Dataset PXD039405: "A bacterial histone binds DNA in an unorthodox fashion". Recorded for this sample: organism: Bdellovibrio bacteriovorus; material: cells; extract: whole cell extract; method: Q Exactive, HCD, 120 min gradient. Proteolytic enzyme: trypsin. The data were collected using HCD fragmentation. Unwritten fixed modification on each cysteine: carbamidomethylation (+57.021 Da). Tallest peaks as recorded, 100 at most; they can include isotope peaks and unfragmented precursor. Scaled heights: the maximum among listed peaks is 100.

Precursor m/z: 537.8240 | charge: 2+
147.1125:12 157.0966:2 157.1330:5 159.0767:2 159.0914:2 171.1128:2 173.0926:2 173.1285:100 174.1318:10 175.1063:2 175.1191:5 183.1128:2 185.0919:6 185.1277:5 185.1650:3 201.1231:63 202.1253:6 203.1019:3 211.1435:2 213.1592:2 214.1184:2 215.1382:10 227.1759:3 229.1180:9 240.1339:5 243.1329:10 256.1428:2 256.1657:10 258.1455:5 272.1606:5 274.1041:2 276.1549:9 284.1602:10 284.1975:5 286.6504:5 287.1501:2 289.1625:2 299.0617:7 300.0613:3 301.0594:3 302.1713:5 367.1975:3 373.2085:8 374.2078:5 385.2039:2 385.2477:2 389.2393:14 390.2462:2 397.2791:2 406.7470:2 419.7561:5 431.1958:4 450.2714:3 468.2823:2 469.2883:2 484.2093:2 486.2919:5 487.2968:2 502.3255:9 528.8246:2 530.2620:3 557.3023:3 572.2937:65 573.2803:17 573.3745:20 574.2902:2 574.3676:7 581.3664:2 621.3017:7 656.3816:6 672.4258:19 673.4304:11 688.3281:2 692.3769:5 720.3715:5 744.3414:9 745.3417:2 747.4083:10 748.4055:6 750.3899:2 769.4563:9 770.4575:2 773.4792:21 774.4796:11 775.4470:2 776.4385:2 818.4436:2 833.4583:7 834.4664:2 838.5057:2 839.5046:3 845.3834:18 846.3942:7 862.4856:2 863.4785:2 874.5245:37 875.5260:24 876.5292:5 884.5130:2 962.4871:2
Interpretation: SLTTVALLEK
Conf.: very strong, 99%
Mods: none
Theoretical neutral mass: 1073.6332 Da
Error: +0.2 ppm
Bonds covered: 7 of 9
Protein: Hypoxanthine phosphoribosyltransferase (B9G79_03265, A0A1Z3N5I3)
Stretches of unproven order: S1-L2, V5-A6
Marked peaks:
| m/z | ion |
|---|---|
| 147.1125 | y1 |
| 276.1549 | y2 |
| 389.2393 | y3 |
| 502.3255 | y4 |
| 672.4258 | y6 |
| 773.4792 | y7 |
| 874.5245 | y8 |
| 201.1231 | b2 |
| 302.1713 | b3 |
| 258.1455 | y2-H2O |
| 183.1128 | b2-H2O |
| 284.1602 | b3-H2O |
| 385.2039 | b4-H2O |
| 173.1285 | a2 |
| 157.1330 | int AL-CO |
| 171.1128 | int VA |
| 175.1063 | int TT-CO |
| 185.0919 | int TT-H2O |
| 185.1277 | int AL |
| 203.1019 | int TT |
| 215.1382 | int LT |
| 227.1759 | int LL |
| 243.1329 | int LE |
| 272.1606 | int TVA |
| 284.1975 | int VAL |
| 373.2085 | int TTVA |
| 385.2477 | int TVAL |
| 397.2791 | int VALL |
| 174.1318 | a2 iso1 |
| 202.1253 | b2 iso1 |
| 390.2462 | y3 iso1 |
| 673.4304 | y6 iso1 |
| 774.4796 | y7 iso1 |
| 875.5260 | y8 iso1 |
| 876.5292 | y8 iso2 |